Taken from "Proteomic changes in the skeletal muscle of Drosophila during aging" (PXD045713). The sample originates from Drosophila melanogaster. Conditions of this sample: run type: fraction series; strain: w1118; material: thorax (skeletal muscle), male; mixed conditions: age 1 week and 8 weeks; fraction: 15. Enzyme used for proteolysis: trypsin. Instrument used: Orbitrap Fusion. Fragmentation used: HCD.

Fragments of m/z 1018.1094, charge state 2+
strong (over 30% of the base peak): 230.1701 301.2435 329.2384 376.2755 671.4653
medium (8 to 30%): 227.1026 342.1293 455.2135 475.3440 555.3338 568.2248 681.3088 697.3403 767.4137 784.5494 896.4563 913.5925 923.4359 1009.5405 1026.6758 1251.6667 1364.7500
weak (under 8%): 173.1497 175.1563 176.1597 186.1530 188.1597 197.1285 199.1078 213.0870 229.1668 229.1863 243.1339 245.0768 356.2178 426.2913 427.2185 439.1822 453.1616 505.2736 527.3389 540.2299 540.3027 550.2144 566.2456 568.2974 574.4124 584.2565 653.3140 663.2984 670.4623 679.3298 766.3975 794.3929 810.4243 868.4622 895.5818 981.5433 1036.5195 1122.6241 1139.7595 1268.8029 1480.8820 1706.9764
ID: (+229.16)-VPEPDEIIELPVVK(+229.16)
Confidence: 99%
Other candidates: none
Modifications: a TMT 6/10/11-plex tag on the N-terminus and a TMT 6/10/11-plex tag on K14; Precursor mass error: +1.2 ppm; Backbone bonds with an ion: 12 of 13; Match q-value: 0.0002; Residues whose order the peaks leave open: P4-D5
Assigned peaks: 197.1285 -> internal PV, 199.1078 -> internal PE-CO, 213.0870 -> internal PD, 227.1026 -> internal PE, 230.1701 -> whole tag, 243.1339 -> internal EI, 245.0768 -> internal DE, 301.2435 -> a(1), 329.2384 -> b(1), 342.1293 -> internal EPD, 356.2178 -> internal EII, 376.2755 -> y(1), 426.2913 -> b(2), 439.1822 -> internal PEPD, 455.2135 -> internal PDEI, 475.3440 -> y(2), 527.3389 -> a(3), 555.3338 -> b(3), 568.2248 -> internal PEPDE, 568.2974 -> internal PDEII, 574.4124 -> y(3), 671.4653 -> y(4), 681.3088 -> internal PEPDEI, 697.3403 -> internal PDEIIE, 767.4137 -> b(5), 784.5494 -> y(5), 868.4622 -> a(6), 895.5818 -> y(6)-H2O, 896.4563 -> b(6), 913.5925 -> y(6), 981.5433 -> a(7), 1009.5405 -> b(7), 1026.6758 -> y(7), 1122.6241 -> b(8), 1139.7595 -> y(8), 1251.6667 -> b(9), 1268.8029 -> y(9), 1364.7500 -> b(10), 1480.8820 -> y(11), 1706.9764 -> y(13)